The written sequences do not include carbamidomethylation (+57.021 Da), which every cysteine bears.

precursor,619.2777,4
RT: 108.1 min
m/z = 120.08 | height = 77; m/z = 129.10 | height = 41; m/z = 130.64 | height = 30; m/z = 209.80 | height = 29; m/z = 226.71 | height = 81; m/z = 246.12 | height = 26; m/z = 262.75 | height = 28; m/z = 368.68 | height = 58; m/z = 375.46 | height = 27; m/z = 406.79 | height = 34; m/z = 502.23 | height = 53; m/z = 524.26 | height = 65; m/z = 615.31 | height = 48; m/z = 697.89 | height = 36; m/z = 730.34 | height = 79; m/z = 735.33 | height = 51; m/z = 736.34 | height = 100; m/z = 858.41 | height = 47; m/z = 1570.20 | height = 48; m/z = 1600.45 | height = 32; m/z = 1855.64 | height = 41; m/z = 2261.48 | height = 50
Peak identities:
120.08	imm(F)
368.68	y5²⁺
502.23	b4
524.26	y3
615.31	b5
730.34	b6
735.33	y11²⁺
736.34	y5
858.41	b7
Ranking:
  TRDELDQFLDKM(+15.99)DDPDYWR 0.90
Molecular formula: C107H156N28O38S; Monoisotopic mass: 2473.0856 Da; Intensity explained: 54%; Backbone bonds with an ion: 7 of 18; Organism: Homo sapiens

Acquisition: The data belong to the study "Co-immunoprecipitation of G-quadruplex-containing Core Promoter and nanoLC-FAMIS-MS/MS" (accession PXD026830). Sample organism: Homo sapiens. The study asks how G-quadruplex structures in core promoter DNA influence transcription by identifying nuclear proteins that bind a biotin-labeled G4-forming core promoter DNA. Pull-downs with HEK293T nuclear extract were done with or without the G4-stabilizing ligand TMPyP4 (20 µM). Sample conditions: strain: HEK293T; material: nuclear extract; extract: pull-down with biotinylated G4-containing core promoter DNA; treatment: TMPyP4; dose: 20 µM. Digestion enzyme: trypsin. For these measurements the instrument was Orbitrap Exploris 480 and fragmentation was done by HCD.